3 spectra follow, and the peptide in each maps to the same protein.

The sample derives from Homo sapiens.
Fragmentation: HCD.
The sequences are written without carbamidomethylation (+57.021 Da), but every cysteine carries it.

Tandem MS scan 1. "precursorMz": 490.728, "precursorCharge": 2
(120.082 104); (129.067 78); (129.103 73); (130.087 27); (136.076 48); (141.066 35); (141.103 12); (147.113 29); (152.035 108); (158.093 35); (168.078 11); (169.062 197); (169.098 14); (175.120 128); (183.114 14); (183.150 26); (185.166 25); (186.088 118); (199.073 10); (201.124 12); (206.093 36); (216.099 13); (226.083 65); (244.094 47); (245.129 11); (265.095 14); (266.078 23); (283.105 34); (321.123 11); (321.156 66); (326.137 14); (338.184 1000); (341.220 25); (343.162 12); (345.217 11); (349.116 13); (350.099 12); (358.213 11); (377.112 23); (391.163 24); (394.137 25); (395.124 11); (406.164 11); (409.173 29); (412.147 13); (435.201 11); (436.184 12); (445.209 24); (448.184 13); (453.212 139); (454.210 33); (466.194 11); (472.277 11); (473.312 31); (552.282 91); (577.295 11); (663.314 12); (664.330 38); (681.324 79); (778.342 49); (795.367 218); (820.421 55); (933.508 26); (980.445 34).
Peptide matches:
1. GQNEVDYR (prob. 99%)
Matched peaks:
(120.082 104) <?>; (129.067 78) <?>; (129.103 73) <?>; (130.087 27) <?>; (136.076 48) <imm(Y)>; (141.066 35) <?>; (141.103 12) <?>; (147.113 29) <?>; (152.035 108) <?>; (158.093 35) <a2>; (168.078 11) <b2-H2O>; (169.062 197) <b2-NH3>; (169.098 14) <?>; (175.120 128) <y1>; (183.114 14) <?>; (183.150 26) <?>; (185.166 25) <?>; (186.088 118) <b2>; (199.073 10) <?>; (201.124 12) <?>; (206.093 36) <?>; (216.099 13) <NE-CO internal>; (226.083 65) <NE-H2O internal>; (244.094 47) <NE internal>; (245.129 11) <?>; (265.095 14) <?>; (266.078 23) <?>; (283.105 34) <b3-NH3>; (321.123 11) <?>; (321.156 66) <y2-NH3>; (326.137 14) <?>; (338.184 1000) <y2>; (341.220 25) <?>; (343.162 12) <NEV internal>; (345.217 11) <?>; (349.116 13) <?>; (350.099 12) <?>; (358.213 11) <?>; (377.112 23) <?>; (391.163 24) <?>; (394.137 25) <?>; (395.124 11) <?>; (406.164 11) <?>; (409.173 29) <?>; (412.147 13) <b4-NH3>; (435.201 11) <y3-H2O>; (436.184 12) <y3-NH3>; (445.209 24) <?>; (448.184 13) <?>; (453.212 139) <y3>; (454.210 33) <?>; (466.194 11) <?>; (472.277 11) <?>; (473.312 31) <?>; (552.282 91) <y4>; (577.295 11) <?>; (663.314 12) <y5-H2O>; (664.330 38) <?>; (681.324 79) <y5>; (778.342 49) <y6-NH3>; (795.367 218) <y6>; (820.421 55) <?>; (933.508 26) <?>; (980.445 34) <prec>.

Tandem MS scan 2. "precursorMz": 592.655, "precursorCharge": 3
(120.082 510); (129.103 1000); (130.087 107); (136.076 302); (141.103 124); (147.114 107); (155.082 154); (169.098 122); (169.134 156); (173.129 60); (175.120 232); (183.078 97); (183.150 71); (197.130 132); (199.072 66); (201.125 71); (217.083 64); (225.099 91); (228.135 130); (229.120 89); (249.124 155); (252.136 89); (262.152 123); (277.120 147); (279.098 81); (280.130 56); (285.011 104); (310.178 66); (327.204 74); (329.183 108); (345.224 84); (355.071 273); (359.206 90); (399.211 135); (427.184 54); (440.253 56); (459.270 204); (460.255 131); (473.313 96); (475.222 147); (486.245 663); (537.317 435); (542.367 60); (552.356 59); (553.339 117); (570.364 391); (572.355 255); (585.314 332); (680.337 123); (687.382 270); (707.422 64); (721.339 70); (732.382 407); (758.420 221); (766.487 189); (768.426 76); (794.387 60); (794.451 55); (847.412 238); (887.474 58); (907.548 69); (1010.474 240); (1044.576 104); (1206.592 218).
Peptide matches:
1. KTVQIPVYDFVSHSR (prob. 99%)
Matched peaks:
(120.082 510) <imm(F)>; (129.103 1000) <?>; (130.087 107) <?>; (136.076 302) <imm(Y)>; (141.103 124) <?>; (147.114 107) <?>; (155.082 154) <?>; (169.098 122) <?>; (169.134 156) <PV-CO internal>; (173.129 60) <TV-CO internal>; (175.120 232) <y1>; (183.078 97) <?>; (183.150 71) <?>; (197.130 132) <PV internal>; (199.072 66) <?>; (201.125 71) <TV internal>; (217.083 64) <?>; (225.099 91) <SH internal>; (228.135 130) <VQ internal>; (229.120 89) <?>; (249.124 155) <?>; (252.136 89) <?>; (262.152 123) <y2>; (277.120 147) <?>; (279.098 81) <YD internal>; (280.130 56) <?>; (285.011 104) <?>; (310.178 66) <?>; (327.204 74) <?>; (329.183 108) <TVQ internal>; (345.224 84) <?>; (355.071 273) <?>; (359.206 90) <?>; (399.211 135) <y3>; (427.184 54) <?>; (440.253 56) <b4-NH3>; (459.270 204) <?>; (460.255 131) <?>; (473.313 96) <?>; (475.222 147) <PVYD internal>; (486.245 663) <y4>; (537.317 435) <?>; (542.367 60) <a5>; (552.356 59) <b5-H2O>; (553.339 117) <b5-NH3>; (570.364 391) <b5>; (572.355 255) <?>; (585.314 332) <y5>; (680.337 123) <?>; (687.382 270) <?>; (707.422 64) <?>; (721.339 70) <?>; (732.382 407) <y6>; (758.420 221) <?>; (766.487 189) <b7>; (768.426 76) <?>; (794.387 60) <?>; (794.451 55) <?>; (847.412 238) <y7>; (887.474 58) <?>; (907.548 69) <?>; (1010.474 240) <y8>; (1044.576 104) <b9>; (1206.592 218) <y10>.

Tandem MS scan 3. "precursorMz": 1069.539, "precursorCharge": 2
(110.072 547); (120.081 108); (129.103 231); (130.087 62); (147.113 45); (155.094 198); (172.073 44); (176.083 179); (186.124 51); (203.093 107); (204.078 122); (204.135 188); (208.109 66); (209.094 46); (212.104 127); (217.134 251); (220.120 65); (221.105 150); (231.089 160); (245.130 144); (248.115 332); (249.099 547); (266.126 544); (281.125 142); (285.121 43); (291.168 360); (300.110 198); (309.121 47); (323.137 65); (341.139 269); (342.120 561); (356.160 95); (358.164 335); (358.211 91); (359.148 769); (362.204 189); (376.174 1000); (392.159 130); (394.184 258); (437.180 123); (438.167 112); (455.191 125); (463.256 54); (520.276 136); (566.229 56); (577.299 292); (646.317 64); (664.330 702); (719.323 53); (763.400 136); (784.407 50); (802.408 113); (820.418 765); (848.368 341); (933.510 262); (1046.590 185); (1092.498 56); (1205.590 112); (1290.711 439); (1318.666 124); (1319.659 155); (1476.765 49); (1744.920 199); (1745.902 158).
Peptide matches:
1. HQQPNGGEPFLIGVSGGTASGK (prob. 99%)
Matched peaks:
(110.072 547) <imm(H)>; (120.081 108) <imm(F)>; (129.103 231) <y1-H2O>; (130.087 62) <y1-NH3>; (147.113 45) <y1>; (155.094 198) <?>; (172.073 44) <NG internal>; (176.083 179) <?>; (186.124 51) <y2-H2O>; (203.093 107) <?>; (204.078 122) <?>; (204.135 188) <y2>; (208.109 66) <?>; (209.094 46) <?>; (212.104 127) <PN internal>; (217.134 251) <PF-CO internal>; (220.120 65) <?>; (221.105 150) <?>; (231.089 160) <?>; (245.130 144) <PF internal>; (248.115 332) <b2-H2O>; (249.099 547) <b2-NH3>; (266.126 544) <b2>; (281.125 142) <?>; (285.121 43) <?>; (291.168 360) <y3>; (300.110 198) <?>; (309.121 47) <?>; (323.137 65) <?>; (341.139 269) <?>; (342.120 561) <?>; (356.160 95) <?>; (358.164 335) <?>; (358.211 91) <?>; (359.148 769) <?>; (362.204 189) <y4>; (376.174 1000) <b3-H2O>; (392.159 130) <?>; (394.184 258) <b3>; (437.180 123) <?>; (438.167 112) <?>; (455.191 125) <PNGGE internal>; (463.256 54) <y5>; (520.276 136) <y6>; (566.229 56) <?>; (577.299 292) <y7>; (646.317 64) <y8-H2O>; (664.330 702) <y8>; (719.323 53) <b7>; (763.400 136) <y9>; (784.407 50) <?>; (802.408 113) <y10-H2O>; (820.418 765) <y10>; (848.368 341) <b8>; (933.510 262) <y11>; (1046.590 185) <y12>; (1092.498 56) <b10>; (1205.590 112) <b11>; (1290.711 439) <y14>; (1318.666 124) <b12>; (1319.659 155) <b12 iso1>; (1476.765 49) <y16>; (1744.920 199) <y19>; (1745.902 158) <?>.

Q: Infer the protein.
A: Uridine-cytidine kinase 2 (UCK2, Q9BZX2).

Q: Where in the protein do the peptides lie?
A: HQQPNGGEPFLIGVSGGTASGK (12-33), GQNEVDYR (45-52), KTVQIPVYDFVSHSR (105-119).

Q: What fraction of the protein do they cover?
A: Of the 261 residues in the protein, the peptides cover 45, or 17%.